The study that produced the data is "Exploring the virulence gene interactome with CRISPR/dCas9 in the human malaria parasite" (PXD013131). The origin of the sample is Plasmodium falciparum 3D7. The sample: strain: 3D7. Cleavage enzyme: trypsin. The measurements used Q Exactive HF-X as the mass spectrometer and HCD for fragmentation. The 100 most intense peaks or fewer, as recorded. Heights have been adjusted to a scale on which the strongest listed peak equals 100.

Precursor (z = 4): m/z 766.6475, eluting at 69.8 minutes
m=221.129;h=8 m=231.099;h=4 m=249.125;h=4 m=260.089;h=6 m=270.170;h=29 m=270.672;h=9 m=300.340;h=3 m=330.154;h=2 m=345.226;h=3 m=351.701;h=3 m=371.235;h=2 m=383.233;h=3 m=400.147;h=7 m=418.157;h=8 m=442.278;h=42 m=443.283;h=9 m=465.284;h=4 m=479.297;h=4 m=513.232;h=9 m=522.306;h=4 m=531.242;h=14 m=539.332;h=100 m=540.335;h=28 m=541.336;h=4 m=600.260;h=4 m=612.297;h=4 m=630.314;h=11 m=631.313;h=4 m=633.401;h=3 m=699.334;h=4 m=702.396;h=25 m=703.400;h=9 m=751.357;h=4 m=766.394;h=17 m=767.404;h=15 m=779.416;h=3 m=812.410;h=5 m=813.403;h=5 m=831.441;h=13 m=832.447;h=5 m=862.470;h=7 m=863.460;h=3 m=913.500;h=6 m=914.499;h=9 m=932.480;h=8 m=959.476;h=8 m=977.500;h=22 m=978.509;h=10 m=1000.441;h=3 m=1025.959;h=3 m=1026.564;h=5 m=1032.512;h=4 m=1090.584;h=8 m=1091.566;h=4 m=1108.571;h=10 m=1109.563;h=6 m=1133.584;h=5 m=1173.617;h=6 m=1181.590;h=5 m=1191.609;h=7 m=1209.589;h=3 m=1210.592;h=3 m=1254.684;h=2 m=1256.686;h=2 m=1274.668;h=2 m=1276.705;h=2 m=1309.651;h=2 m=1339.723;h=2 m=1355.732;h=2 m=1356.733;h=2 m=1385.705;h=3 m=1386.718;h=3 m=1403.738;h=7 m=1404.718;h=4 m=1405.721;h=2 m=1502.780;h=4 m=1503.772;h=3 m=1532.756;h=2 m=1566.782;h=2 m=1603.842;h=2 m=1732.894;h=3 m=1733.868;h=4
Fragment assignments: 345.226 (y3 +LGR); 442.278 (y4 +P); 539.332 (y5 +P); 270.170 (y5²⁺); 702.396 (y6 +Y); 351.701 (y6²⁺); 831.441 (y7 +E); 932.480 (y8 +T); 1309.651 (y11 +ETF); 260.089 (b3 +SGD); 418.157 (b5 +SA); 531.242 (b6 +L); 630.314 (b7 +V); 959.476 (b10 +SLE); 1181.590 (b22²⁺); 522.306 (y5-NH3); 1733.868 (y15-H2O); 400.147 (b5-H2O); 513.232 (b6-H2O); 612.297 (b7-H2O); 699.334 (b8-H2O); 812.410 (b9-H2O); 1108.571 (b21-NH3²⁺); 221.129 (TF-CO internal); 231.099 (ET internal); 249.125 (TF internal); 270.672 (y5²⁺ 13C); 443.283 (y4 13C); 540.335 (y5 13C); 541.336 (y5 13C2); 631.313 (b7 13C); 703.400 (y6 13C); 832.447 (y7 13C)
Best match: SGDSALVSLEPKKPM(ox)VVETFTEYPPLGR, 90%
Modified residues: oxidation on M15; Explained intensity: 64%; Bond coverage: 12 of 27; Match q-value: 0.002; Taxon: Plasmodium falciparum